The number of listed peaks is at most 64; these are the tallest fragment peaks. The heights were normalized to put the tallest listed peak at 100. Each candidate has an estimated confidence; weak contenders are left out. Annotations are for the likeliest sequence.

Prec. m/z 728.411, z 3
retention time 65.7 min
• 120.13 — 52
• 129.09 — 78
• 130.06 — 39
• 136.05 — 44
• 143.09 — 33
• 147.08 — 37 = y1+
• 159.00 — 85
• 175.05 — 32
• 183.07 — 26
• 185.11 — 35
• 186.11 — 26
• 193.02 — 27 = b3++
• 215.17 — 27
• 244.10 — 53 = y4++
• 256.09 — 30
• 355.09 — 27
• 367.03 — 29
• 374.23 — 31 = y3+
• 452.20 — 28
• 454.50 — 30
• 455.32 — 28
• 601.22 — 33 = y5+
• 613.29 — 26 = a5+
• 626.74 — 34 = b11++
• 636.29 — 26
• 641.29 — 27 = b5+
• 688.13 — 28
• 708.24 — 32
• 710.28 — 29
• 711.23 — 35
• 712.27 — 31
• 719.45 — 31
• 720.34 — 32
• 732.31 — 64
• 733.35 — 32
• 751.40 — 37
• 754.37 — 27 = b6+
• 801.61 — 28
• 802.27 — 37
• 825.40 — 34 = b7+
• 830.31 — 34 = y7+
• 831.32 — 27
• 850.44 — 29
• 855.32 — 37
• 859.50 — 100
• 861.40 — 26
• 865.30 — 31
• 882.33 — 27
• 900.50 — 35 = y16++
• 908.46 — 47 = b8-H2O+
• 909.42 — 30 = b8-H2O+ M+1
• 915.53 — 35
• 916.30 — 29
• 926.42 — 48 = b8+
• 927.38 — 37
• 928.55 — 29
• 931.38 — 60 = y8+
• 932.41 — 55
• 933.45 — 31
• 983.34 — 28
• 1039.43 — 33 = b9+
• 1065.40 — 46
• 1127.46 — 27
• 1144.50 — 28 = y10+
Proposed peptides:
1) NLREQIATINVTTQNINLK - near certain, 99%
Formula: C93H163N29O31
Theoretical neutral mass: 2182.2070 Da
Explained intensity: 28%
Cleavages seen: 12 of 18
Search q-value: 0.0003
Protein: Uncharacterized protein (A0A913WWE5)
Species: Exaiptasia diaphana
Neutral mass: 2182.211 Da
Residues whose order the peaks leave open: N1-R3, E4-Q5, N10-V11, T13-Q14, N17-L18

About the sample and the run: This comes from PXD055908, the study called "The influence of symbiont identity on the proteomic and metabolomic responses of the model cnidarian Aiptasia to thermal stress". Species sampled: Exaiptasia diaphana. Recorded for this sample: material: host tissue fraction (symbionts removed). Digestion was done with trypsin. Which instrument and fragmentation? Orbitrap Fusion Lumos and HCD. Fragment m/z values are accurate only to about 0.5.